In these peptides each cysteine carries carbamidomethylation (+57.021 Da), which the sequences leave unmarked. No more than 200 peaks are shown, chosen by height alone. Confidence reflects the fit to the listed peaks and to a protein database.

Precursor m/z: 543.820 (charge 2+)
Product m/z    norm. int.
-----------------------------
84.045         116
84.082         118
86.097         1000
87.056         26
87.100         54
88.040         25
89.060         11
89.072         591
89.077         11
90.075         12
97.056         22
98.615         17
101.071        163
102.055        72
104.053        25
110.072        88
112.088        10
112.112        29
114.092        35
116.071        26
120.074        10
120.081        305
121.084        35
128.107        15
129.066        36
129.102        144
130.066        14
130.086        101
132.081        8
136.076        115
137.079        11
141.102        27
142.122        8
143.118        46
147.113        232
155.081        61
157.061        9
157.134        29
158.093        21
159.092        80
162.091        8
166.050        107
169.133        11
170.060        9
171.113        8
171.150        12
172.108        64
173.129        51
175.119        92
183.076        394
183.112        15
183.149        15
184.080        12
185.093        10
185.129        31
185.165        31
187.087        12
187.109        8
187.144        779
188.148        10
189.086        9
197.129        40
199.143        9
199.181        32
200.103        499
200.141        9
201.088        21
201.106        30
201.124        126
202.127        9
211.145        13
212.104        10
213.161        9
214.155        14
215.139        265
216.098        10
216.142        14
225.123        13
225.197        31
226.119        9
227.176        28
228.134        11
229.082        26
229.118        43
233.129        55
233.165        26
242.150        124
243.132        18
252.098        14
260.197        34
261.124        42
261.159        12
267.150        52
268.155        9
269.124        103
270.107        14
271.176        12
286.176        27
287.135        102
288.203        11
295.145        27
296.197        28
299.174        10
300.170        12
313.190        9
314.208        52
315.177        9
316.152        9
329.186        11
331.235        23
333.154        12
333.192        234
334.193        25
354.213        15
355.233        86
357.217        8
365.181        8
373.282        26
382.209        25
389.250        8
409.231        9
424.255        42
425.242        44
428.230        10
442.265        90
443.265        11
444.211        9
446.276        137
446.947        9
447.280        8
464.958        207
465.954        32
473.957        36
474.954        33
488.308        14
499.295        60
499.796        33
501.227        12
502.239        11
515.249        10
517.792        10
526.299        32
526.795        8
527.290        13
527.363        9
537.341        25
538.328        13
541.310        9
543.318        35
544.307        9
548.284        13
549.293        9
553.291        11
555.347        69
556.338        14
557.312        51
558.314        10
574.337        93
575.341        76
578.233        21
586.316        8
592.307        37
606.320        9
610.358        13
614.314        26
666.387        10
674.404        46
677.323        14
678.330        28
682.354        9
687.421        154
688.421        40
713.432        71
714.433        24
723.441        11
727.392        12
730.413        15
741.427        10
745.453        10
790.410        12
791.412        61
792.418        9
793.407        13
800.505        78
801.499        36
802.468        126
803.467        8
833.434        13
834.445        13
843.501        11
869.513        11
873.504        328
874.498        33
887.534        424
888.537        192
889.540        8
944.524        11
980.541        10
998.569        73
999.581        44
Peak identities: 84.045 imm(Q-NH3); 84.082 imm(K-NH3); 86.097 imm(L/I); 87.100 imm(L/I) M+1; 101.071 imm(Q); 129.102 y1-H2O; 130.086 y1-NH3; 147.113 y1; 159.092 imm(W); 172.108 a2; 183.076 b2-NH3; 184.080 b2-NH3 M+1; 200.103 b2; 201.106 b2 M+1; 269.124 b3-H2O; 270.107 b3-NH3; 287.135 b3; 296.197 internal SLL-H2O; 314.208 internal SLL; 333.192 y2; 334.193 y2 M+1; 355.233 internal LLQ; 382.209 b4-H2O; 428.230 internal QLW; 442.265 internal QSLL; 443.265 internal QSLL M+1; 446.276 y3; 447.280 y3 M+1; 499.295 y8-H2O++; 499.796 y8-H2O++ M+1; 541.310 internal LQLW; 557.312 y4-NH3; 558.314 y4-NH3 M+1; 574.337 y4; 687.421 y5; 688.421 y5 M+1; 800.505 y6; 887.534 y7; 888.537 y7 M+1; 889.540 y7 M+2; 998.569 y8-NH3; 999.581 y8-NH3 M+1
Shortlist:
#1 AQSLLQLWK 0.99
Modified residues: none | Formula: C51H83N13O13 | Theoretical neutral mass: 1085.6233 Da | Intensity explained: 46% | Backbone bonds with an ion: 7 of 8 | Protein: Nesprin-2 (SYNE2, Q8WXH0) | Location: 5380-5388 | Species: Homo sapiens | Observed mass: 1085.625 Da | Order taken from the database: A1-Q2

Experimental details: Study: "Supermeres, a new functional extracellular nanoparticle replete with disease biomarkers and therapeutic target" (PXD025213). Species of origin: Homo sapiens. The proteins underwent trypsin digestion. Fragmentation: HCD; instrument: Q Exactive Plus.